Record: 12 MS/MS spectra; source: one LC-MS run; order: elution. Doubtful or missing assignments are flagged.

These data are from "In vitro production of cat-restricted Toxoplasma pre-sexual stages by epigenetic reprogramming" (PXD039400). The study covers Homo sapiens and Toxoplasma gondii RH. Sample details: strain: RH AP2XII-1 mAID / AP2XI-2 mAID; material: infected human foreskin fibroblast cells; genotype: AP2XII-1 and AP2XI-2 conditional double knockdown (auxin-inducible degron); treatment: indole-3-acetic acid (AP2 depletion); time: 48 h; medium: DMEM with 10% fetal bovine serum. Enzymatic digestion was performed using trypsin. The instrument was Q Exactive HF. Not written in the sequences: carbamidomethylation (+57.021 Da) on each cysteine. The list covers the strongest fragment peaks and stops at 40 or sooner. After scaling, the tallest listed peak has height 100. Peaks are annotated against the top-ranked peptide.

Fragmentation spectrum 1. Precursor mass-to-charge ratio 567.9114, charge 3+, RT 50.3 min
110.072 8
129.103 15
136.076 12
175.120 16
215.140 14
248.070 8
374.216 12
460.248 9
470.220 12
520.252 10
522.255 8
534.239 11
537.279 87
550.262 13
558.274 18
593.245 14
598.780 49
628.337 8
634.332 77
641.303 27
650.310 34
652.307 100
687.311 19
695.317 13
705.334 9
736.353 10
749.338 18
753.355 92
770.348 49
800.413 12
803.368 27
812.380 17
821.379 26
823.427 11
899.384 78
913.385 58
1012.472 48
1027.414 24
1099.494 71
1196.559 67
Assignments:
175.120	y1 +R
641.303	y5
770.348	y6 +E
899.384	y7 +E
1012.472	y8 +L
1099.494	y9 +S
550.262	y9^2
1196.559	y10 +P
598.780	y10^2
913.385	b9-H2O
248.070	a2
110.072	imm H
Top hit: DCASAPSLEEEEAHR picked at isotope +1 (99%)
Share of listed intensity explained: 41%
Neutral mass: 1700.712 Da (M+1 peak)
Order taken from the database: D1-A5, E11-H14

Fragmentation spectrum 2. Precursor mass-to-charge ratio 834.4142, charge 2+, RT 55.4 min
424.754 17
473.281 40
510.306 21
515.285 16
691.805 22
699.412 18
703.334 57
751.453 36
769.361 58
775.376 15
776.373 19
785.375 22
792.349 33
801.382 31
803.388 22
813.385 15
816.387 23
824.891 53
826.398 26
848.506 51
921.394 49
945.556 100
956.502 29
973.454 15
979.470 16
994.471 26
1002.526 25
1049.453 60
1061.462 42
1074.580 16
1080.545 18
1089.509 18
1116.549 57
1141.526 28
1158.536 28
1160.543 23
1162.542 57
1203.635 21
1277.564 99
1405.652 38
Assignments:
792.349	y7
921.394	y8 +E
1049.453	y9 +Q
1162.542	y10 +L
1277.564	y11 +D
1405.652	y12 +K
703.334	y12^2
824.891	p-NH3^2
Top hit: FIKDLQEAESNSER picked at isotope +2 (90%)
Share of listed intensity explained: 33%
Neutral mass: 1666.814 Da (M+2 peak)
Order taken from the database: F1-I2, A8-R14

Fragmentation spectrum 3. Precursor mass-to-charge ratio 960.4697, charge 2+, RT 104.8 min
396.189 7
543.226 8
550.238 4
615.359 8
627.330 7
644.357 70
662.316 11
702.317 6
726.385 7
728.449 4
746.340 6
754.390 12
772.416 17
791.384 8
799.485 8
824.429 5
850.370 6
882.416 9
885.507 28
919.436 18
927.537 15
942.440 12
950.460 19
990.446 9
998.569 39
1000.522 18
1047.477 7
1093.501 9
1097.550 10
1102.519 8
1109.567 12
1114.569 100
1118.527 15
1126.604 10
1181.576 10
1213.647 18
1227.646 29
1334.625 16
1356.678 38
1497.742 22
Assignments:
644.357	y5
772.416	y6 +Q
885.507	y7 +L
1000.522	y8 +D
1114.569	y9 +N
1227.646	y10 +I
1356.678	y11 +E
627.330	y5-NH3
1097.550	y9-NH3
396.189	b4-H2O
543.226	b5-H2O
950.460	p-NH3^2
Top hit: EVQGM(+15.99)EINDLQPMQIR picked at isotope +3 (90%)
Share of listed intensity explained: 53%
Neutral mass: 1918.925 Da (M+3 peak)
Order taken from the database: E1-M5, P12-R16

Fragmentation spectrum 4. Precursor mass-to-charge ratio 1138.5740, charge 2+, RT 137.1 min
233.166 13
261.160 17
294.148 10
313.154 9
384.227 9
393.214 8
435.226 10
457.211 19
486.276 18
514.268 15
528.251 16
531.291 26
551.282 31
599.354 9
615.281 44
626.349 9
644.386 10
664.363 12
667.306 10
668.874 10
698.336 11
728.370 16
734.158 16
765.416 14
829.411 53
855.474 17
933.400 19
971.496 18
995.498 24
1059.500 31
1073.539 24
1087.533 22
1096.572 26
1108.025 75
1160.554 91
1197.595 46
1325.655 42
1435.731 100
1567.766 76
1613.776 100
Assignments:
294.148	y2 +M(+15.99)K
457.211	y3 +Y
528.251	y4 +A
615.281	y5 +S
728.370	y6 +L
829.411	y7 +T
1059.500	y9 +TE
1160.554	y10 +T
261.160	b2 +IF
531.291	b5 +VGN
644.386	b6 +L
393.214	y3-CH4SO
551.282	y5-CH4SO
664.363	y6-CH4SO
765.416	y7-CH4SO
1197.595	y11-CH4SO
1325.655	y12-CH4SO
1567.766	y14-CH4SO
514.268	b5-NH3
233.166	a2
384.227	VGNL internal
435.226	LSAY internal
Top hit: IFVGNLNQQTTTETLSAYM(+15.99)K picked at isotope +1 (95%)
Share of listed intensity explained: 54%
Neutral mass: 2275.133 Da (M+1 peak)
Order taken from the database: I1-F2, V3-N5, N7-T10, T12-E13, M19-K20

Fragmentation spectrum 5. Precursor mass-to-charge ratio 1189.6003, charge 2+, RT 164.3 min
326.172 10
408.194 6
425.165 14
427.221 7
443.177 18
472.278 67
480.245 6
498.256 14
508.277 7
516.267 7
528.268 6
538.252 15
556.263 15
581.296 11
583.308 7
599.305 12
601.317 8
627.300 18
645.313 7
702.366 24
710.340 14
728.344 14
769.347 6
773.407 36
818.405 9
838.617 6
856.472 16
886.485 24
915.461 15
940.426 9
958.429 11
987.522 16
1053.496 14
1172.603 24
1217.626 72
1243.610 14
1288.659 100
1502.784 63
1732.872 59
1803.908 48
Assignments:
472.278	y4
601.317	y5 +E
702.366	y6 +T
773.407	y7 +A
886.485	y8 +L
987.522	y9 +T
1217.626	y11 +TE
1288.659	y12 +A
1502.784	y14 +TL
1732.872	y16 +TE
1803.908	y17 +A
645.313	b6
583.308	y5-H2O
443.177	b4-H2O
556.263	b5-H2O
627.300	b6-H2O
728.344	b7-H2O
958.429	b9-H2O
1243.610	b12-H2O
326.172	EPV internal
427.221	TEPV internal
Top hit: ETETLATETLATETLATEPVEK picked at isotope +1 (99%)
Share of listed intensity explained: 75%
Neutral mass: 2377.186 Da (M+1 peak)
Order taken from the database: E1-L5, T7-E8, T9-L10, T12-E13, P19-K22

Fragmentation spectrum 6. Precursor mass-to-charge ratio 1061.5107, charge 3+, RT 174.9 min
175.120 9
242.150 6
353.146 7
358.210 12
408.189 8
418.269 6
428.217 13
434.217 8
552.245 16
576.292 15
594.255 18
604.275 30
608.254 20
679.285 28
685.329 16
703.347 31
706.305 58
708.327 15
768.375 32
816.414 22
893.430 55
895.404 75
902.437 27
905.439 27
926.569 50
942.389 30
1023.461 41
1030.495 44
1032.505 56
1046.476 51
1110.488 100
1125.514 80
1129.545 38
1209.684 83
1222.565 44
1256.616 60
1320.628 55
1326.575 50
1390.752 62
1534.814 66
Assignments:
552.245	y6
895.404	y11
1023.461	y13 +GA
1110.488	y14 +S
1320.628	y16 +PL
768.375	y19^2 +GAS
428.217	b5
1256.616	b14
902.437	y12-CH4SO
1125.514	b13-H2O
242.150	LAG internal
Top hit: ELAGGAGSSQLDGLPGFSGASPLSGAGASGAGGGM(+15.99)SK picked at isotope +3 (60%)
Neutral mass: 3181.510 Da (M+3 peak)

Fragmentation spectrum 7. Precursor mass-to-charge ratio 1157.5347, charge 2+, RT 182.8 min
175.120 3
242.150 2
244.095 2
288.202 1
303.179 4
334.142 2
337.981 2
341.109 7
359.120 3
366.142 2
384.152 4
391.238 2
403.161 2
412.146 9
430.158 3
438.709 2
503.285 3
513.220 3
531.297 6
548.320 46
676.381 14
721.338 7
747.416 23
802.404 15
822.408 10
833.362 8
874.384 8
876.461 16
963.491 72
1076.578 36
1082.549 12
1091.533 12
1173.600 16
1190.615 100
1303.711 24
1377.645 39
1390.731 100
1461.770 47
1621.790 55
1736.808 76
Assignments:
175.120	y1 +R
288.202	y2 +L
548.320	y4 +PY
676.381	y5 +Q
747.416	y6 +A
876.461	y7 +E
963.491	y8 +S
1076.578	y9 +L
1190.615	y10 +N
1303.711	y11 +L
1390.731	y12 +S
1461.770	y13 +A
1621.790	y14 +C
1736.808	y15 +D
244.095	b2 +EN
359.120	b3 +D
430.158	b4 +A
531.297	y4-NH3
1173.600	y10-NH3
802.404	y14-H2O^2
341.109	b3-H2O
412.146	b4-H2O
334.142	DAF internal
Top hit: ENDAFDCASLNLSEAQPYLR picked at isotope +1 (99%)
Share of listed intensity explained: 84%
Neutral mass: 2313.055 Da (M+1 peak)
Order taken from the database: E1-N2, P17-Y18

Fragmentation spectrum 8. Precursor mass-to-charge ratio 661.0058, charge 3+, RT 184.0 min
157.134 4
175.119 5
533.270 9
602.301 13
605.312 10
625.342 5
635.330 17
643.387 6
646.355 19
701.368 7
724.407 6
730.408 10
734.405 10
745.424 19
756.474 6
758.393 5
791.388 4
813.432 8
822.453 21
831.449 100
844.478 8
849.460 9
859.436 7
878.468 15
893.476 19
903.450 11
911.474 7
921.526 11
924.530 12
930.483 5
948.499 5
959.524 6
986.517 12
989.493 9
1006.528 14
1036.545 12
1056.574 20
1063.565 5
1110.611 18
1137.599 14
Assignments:
175.119	y1 +R
602.301	y6
701.368	y7 +V
758.393	y8 +G
859.436	y9 +T
930.483	y10 +A
903.450	b8
Top hit: LPYETALDFATGVGGNAQR picked at isotope +1 (90%)
Share of listed intensity explained: 10%
Neutral mass: 1979.996 Da (M+1 peak)
Order taken from the database: L1-D8, G14-Q18

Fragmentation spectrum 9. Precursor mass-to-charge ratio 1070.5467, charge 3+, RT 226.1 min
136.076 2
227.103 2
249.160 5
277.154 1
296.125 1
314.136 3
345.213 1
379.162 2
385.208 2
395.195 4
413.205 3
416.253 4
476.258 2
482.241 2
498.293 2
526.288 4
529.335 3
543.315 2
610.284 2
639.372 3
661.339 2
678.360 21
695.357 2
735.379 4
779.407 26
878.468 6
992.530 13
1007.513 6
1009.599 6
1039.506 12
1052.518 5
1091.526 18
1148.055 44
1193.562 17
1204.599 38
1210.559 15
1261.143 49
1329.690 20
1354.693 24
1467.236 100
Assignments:
482.241	y4
678.360	y6 +PV
779.407	y7 +T
878.468	y8 +V
992.530	y9 +N
1091.526	y19^2
1148.055	y20^2 +L
1204.599	y21^2 +I
1261.143	y22^2 +L
1467.236	y26^2
277.154	b2 +YI
661.339	y6-NH3
1193.562	y10-NH3
249.160	a2
227.103	PE internal
296.125	PES-H2O internal
314.136	PES internal
385.208	TPVS internal
413.205	PESV internal
526.288	PESVL internal
639.372	PESVLI internal
136.076	imm Y
Top hit: YIPESVLILTRPDENSTAW(+31.99)NVTPVSYGR (40%)
Neutral mass: 3208.618 Da

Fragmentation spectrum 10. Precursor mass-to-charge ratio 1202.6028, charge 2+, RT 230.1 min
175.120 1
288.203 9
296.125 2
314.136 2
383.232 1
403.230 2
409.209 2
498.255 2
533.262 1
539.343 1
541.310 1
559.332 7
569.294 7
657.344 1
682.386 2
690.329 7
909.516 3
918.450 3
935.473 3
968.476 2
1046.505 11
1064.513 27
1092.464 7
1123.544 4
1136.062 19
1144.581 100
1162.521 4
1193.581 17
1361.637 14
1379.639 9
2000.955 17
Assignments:
175.120	y1 +R
288.203	y2 +L
403.230	y3 +D
559.332	y4 +R
935.473	y7 +NFD
1064.513	y8 +E
690.329	y11^2 +TVD
1144.581	y20^2
314.136	b3 +DPT
498.255	b5 +IA
569.294	b6 +A
682.386	b7 +L
909.516	b9 +NL
2000.955	b18
918.450	y7-NH3
1046.505	y8-H2O
1162.521	y9-NH3
1361.637	y11-H2O
1136.062	y20-NH3^2
296.125	b3-H2O
409.209	b4-H2O
1193.581	p-NH3^2
383.232	PTIA internal
Top hit: DPTIAALNLDTVDENFDRDLR picked at isotope +1 (99%)
Share of listed intensity explained: 91%
Neutral mass: 2403.191 Da (M+1 peak)
Order taken from the database: P2-T3, I4-A5, N8-L9, T11-D13, N15-D17

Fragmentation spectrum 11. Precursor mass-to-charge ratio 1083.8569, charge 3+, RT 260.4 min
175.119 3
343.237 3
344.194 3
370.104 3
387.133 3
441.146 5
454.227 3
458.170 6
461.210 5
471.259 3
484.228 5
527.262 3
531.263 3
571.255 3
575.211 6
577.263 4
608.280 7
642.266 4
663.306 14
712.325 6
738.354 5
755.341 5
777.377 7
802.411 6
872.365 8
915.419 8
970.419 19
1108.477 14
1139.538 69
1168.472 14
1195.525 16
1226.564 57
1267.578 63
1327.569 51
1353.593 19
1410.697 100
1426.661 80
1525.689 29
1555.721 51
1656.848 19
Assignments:
175.119	y1 +R
663.306	y5
1139.538	y9
1226.564	y10 +S
1426.661	y12 +SL
1555.721	y13 +E
1267.578	y22^2
575.211	PTSCE internal
Top hit: ITGVNVEPTSCEFGSLESLSPEHLACWAR picked at isotope +3 (85%)
Share of listed intensity explained: 47%
Neutral mass: 3248.549 Da (M+3 peak)
Order taken from the database: I1-E7, P8-L16, S18-L19, P21-L24, A25-A28

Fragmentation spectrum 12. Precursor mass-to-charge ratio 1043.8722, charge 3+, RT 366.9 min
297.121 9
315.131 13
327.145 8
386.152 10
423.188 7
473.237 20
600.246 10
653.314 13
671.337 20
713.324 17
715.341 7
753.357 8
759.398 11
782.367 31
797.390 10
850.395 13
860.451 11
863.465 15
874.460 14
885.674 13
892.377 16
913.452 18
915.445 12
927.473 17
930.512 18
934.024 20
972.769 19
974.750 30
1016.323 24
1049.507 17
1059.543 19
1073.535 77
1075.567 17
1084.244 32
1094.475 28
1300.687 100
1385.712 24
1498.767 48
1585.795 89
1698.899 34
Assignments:
473.237	y4
671.337	y6 +PT
927.473	y8 +KQ
1385.712	y12
1498.767	y13 +I
1585.795	y14 +S
1698.899	y15 +L
315.131	b3 +ENA
653.314	y6-H2O
782.367	y7-NH3
297.121	b3-H2O
Top hit: ENALAAATEATCILLSIDETIKQPTPNDK picked at isotope +2 (90%)
Share of listed intensity explained: 35%
Neutral mass: 3128.595 Da (M+2 peak)
Order taken from the database: E1-A3, L4-L14, D18-I21, K22-Q23, P24-T25, P26-K29